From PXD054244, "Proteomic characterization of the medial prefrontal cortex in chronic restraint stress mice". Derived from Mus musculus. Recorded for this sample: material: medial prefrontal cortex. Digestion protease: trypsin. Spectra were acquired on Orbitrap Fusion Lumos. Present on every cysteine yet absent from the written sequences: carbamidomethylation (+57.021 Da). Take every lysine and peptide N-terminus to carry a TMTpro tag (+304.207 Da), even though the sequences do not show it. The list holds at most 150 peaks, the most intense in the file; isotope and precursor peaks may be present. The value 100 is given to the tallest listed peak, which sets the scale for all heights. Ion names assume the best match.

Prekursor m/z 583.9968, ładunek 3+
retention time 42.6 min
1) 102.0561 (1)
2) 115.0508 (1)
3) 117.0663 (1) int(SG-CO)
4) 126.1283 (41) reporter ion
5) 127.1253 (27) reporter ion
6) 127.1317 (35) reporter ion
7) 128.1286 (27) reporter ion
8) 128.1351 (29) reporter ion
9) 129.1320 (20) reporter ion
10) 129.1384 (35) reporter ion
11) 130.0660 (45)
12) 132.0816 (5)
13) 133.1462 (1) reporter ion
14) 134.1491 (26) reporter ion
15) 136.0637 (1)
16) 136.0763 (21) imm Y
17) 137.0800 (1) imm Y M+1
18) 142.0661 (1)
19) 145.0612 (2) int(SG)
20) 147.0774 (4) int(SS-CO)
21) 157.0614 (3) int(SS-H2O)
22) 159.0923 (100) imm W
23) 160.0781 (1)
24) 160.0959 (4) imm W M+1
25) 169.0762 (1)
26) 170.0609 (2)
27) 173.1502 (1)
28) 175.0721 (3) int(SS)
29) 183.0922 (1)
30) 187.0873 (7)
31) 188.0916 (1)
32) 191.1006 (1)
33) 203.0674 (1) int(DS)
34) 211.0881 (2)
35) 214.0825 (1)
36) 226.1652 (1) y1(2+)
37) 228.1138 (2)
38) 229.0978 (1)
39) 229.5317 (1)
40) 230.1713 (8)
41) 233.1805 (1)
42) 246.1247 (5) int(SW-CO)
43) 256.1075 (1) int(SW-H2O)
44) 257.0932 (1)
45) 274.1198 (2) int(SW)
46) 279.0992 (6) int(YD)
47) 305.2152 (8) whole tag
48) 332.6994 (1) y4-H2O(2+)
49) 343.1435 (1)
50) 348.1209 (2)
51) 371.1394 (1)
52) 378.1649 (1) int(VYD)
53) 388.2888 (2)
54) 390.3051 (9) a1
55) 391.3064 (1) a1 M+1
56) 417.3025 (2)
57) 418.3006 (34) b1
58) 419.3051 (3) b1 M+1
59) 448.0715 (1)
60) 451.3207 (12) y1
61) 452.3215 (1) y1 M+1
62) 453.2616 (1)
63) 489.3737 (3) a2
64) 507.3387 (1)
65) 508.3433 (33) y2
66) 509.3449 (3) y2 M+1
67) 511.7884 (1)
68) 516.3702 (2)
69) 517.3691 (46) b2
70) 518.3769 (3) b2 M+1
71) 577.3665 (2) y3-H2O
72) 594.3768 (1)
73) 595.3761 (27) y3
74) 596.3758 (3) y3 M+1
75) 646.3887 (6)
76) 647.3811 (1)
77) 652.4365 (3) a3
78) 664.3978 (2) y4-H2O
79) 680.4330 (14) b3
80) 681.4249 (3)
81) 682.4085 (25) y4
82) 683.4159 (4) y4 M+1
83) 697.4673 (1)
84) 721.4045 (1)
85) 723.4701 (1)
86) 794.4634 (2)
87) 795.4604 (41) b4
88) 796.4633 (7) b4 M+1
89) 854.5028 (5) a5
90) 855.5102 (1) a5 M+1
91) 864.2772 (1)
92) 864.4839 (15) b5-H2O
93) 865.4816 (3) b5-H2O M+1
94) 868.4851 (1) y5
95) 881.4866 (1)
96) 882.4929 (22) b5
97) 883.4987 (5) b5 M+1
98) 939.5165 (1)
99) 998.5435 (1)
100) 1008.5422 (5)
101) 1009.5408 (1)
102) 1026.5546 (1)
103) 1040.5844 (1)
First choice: LVYDSWSSGK
Confidence: 99%
Precursor error: +5.2 ppm | Intensity explained: 85% | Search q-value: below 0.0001